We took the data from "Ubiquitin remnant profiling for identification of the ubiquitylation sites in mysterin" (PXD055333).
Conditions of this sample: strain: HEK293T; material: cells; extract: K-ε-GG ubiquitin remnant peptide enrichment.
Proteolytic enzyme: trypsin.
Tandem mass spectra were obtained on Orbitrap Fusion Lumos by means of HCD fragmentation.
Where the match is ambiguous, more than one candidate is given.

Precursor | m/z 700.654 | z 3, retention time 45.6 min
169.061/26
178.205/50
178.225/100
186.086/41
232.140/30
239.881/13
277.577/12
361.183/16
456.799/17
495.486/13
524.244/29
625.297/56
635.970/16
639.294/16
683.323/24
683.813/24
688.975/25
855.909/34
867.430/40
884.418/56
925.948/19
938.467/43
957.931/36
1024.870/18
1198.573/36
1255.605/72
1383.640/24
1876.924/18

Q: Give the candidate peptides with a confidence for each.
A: GQM[+15.9949]GPTEQGPYAK[+114.0429]TYEGR (prob. 0.99)

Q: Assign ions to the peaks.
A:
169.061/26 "b2-NH3"
178.205/50 "none"
178.225/100 "none"
186.086/41 "b2"
232.140/30 "y2"
239.881/13 "none"
277.577/12 "none"
361.183/16 "y3"
456.799/17 "none"
495.486/13 "none"
524.244/29 "y4"
625.297/56 "y5"
635.970/16 "none"
639.294/16 "none"
683.323/24 "y11-H2O²⁺"
683.813/24 "y11-NH3²⁺"
688.975/25 "none"
855.909/34 "y14²⁺"
867.430/40 "y6"
884.418/56 "y15²⁺"
925.948/19 "none"
938.467/43 "y7"
957.931/36 "y16²⁺"
1024.870/18 "none"
1198.573/36 "y9"
1255.605/72 "y10"
1383.640/24 "y11"
1876.924/18 "none"

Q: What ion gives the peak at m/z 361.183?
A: m/z 361.183 is labelled y3, which refers to the last 3 residues (EGR), charge 1+.

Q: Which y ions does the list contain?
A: y2, y3, y4, y5, y6, y7, y9, y10, y11, y14, y15 and y16.

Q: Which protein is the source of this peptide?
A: Chloride channel CLIC-like protein 1 (CLCC1, Q96S66), residues 402 to 419.

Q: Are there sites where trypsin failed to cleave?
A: None were missed.